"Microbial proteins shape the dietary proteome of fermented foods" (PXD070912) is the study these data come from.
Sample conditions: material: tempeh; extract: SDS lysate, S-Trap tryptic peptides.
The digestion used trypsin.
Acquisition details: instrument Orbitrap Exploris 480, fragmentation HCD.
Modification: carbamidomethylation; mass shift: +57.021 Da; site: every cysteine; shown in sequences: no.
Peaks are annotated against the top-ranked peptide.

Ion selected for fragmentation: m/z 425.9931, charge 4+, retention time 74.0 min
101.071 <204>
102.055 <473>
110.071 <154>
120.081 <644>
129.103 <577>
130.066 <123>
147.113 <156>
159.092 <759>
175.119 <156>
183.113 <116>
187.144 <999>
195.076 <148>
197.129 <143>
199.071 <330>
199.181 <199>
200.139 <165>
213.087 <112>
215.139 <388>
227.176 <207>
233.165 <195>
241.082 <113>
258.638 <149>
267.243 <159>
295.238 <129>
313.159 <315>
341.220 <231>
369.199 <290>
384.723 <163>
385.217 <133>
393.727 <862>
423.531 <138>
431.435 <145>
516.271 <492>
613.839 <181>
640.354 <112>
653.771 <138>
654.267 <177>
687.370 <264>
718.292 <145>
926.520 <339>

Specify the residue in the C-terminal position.
Residue: arginine (R).

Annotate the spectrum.
175.119  y1 +R
369.199  y3 +GH
516.271  y4 +F
258.638  y4^2
926.520  y8
613.839  y11^2 +GDK
687.370  y12^2 +F
215.139  b2 +TL
197.129  b2-H2O
187.144  a2
110.071  imm. H
120.081  imm. F

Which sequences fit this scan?
TLLFGDKPVTIFGHR
Estimated confidence: 99%
Alternative assignments: n/a

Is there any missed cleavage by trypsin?
There are none.

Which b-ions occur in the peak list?
b2.

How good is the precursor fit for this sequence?
Theory gives m/z 425.9925; the error is then +1.4 ppm.